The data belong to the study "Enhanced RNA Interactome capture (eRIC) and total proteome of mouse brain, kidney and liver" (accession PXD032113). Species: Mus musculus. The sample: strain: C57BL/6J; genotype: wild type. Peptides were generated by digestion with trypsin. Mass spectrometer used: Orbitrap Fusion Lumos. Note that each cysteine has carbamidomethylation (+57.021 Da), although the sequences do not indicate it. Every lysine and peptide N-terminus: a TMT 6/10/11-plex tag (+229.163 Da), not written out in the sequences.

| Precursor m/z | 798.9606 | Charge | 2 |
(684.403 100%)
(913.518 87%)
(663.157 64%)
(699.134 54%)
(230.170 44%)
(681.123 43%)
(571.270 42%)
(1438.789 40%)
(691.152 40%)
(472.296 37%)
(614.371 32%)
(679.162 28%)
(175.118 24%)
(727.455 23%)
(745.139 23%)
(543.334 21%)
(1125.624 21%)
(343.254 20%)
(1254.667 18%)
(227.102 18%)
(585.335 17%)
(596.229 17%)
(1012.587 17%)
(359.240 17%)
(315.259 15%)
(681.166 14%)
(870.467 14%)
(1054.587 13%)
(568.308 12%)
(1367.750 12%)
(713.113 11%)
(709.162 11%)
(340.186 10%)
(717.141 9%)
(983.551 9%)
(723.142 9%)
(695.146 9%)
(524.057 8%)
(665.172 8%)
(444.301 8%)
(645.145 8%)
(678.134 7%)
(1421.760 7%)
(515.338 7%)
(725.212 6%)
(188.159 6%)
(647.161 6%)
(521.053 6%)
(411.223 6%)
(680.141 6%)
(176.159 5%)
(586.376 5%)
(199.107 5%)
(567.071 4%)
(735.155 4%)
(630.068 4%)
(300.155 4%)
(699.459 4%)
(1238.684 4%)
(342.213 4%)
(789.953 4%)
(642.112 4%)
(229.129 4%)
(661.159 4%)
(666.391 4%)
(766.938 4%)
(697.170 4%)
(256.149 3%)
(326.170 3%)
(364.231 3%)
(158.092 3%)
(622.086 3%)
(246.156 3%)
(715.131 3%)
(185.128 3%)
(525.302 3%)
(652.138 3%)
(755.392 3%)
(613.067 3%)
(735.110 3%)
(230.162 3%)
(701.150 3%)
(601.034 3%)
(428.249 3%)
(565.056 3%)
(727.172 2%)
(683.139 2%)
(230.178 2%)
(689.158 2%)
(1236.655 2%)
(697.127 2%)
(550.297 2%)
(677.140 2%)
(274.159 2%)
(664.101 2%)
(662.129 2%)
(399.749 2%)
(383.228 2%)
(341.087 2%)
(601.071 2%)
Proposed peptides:
1) LEAALADVPELAR | confident, 99%
Elemental formula: C68[13C]4H122N17[15N]O22
Calculated mass: 1595.9086 Da
Intensity explained: 52%
Backbone bonds with an ion: 10 of 12
Fragment matches: 175.118 is y1, 246.156 is y2, 359.240 is y3, 585.335 is y5, 684.403 is y6, 870.467 is y8, 983.551 is y9, 1054.587 is y10, 1125.624 is y11, 1254.667 is y12, 343.254 is b1, 472.296 is b2, 543.334 is b3, 614.371 is b4, 727.455 is b5, 913.518 is b7, 1012.587 is b8, 1238.684 is b10, 158.092 is y1-17, 229.129 is y2-17, 342.213 is y3-17, 568.308 is y5-17, 666.391 is y6-18, 1236.655 is y12-18, 315.259 is a1, 444.301 is a2, 515.338 is a3, 586.376 is a4, 699.459 is a5, 789.953 is parent-18^2+, 185.128 is internal-AL, 199.107 is internal-PE-28, 227.102 is internal-PE, 300.155 is internal-LAD, 326.170 is internal-VPE, 340.186 is internal-PEL, 411.223 is internal-PELA, 230.170 is cleaved tag